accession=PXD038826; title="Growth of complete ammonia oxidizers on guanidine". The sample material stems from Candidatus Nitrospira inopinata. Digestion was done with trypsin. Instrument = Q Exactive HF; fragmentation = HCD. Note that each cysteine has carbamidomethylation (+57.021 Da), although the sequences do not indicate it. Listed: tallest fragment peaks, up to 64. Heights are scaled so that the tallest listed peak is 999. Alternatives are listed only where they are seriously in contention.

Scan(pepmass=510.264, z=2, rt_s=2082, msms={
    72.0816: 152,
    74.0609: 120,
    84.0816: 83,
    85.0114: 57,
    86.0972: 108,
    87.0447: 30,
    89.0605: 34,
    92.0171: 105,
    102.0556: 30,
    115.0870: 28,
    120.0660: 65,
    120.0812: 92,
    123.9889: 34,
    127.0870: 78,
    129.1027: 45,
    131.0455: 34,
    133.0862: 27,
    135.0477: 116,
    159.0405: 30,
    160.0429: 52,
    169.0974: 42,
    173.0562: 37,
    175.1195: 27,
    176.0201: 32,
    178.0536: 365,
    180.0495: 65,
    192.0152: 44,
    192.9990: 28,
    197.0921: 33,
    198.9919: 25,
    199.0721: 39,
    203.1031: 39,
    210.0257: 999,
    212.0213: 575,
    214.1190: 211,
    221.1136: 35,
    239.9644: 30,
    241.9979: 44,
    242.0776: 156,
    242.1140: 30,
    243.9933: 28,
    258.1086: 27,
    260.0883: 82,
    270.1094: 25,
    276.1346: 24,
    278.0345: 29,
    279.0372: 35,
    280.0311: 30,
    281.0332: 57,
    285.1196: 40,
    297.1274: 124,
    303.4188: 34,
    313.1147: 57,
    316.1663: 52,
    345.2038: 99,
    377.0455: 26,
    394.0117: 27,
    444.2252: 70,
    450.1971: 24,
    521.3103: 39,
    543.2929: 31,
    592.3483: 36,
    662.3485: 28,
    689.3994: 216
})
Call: (+43.01)-DTAPAFQVK (85%)
Elemental formula: C45H70N12O15
Calculated monoisotopic mass: 1018.5084 Da
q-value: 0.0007
Order taken from the database: F6-K9
Peaks accounted for: {"72.0816": "V immonium", "74.0609": "T immonium", "84.0816": "K-NH3 immonium", "120.0812": "F immonium", "129.1027": "y1-H2O", "131.0455": "a1", "159.0405": "b1", "242.0776": "b2-H2O", "260.0883": "b2", "313.1147": "b3-H2O", "345.2038": "y6^2+", "521.3103": "y4", "592.3483": "y5", "689.3994": "y6"}